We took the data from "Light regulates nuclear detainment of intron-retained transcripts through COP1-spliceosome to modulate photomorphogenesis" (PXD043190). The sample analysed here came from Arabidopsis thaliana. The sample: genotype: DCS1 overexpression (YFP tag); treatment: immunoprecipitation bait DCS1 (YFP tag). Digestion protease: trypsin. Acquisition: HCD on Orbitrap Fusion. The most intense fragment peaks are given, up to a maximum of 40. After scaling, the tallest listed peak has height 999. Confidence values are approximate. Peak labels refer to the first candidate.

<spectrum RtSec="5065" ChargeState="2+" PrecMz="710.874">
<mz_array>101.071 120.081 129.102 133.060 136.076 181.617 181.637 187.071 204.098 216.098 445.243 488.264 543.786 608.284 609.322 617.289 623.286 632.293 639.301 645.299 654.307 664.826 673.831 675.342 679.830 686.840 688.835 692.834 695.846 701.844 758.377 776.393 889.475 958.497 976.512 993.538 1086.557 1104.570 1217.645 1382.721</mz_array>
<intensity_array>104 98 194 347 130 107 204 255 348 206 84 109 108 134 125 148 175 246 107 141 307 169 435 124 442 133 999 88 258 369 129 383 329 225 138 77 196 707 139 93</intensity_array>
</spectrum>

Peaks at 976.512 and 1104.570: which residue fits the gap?
Subtraction gives 128.058, which matches the residue mass of glutamine (Q) (128.059).

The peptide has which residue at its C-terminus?
The residue is asparagine (N).

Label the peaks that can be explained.
y1 (133.060), y2 (204.098), y4 (445.243), b6 (675.342), b7 (776.393), b8 (889.475), b9 (976.512), b10 (1104.570), b11 (1217.645), b11^2 (609.322), y2-NH3 (187.071), b7-H2O (758.377), b9-H2O (958.497), b10-H2O (1086.557), b10-H2O^2 (543.786), int SQ (216.098), imm(Q) (101.071), imm(F) (120.081)

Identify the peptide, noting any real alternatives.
{"KINFGDTLSQIAN": "secure, 99%"}

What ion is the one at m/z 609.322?
For m/z 609.322, the assignment is b11^2: the first 11 residues (KINFGDTLSQI), charge 2+.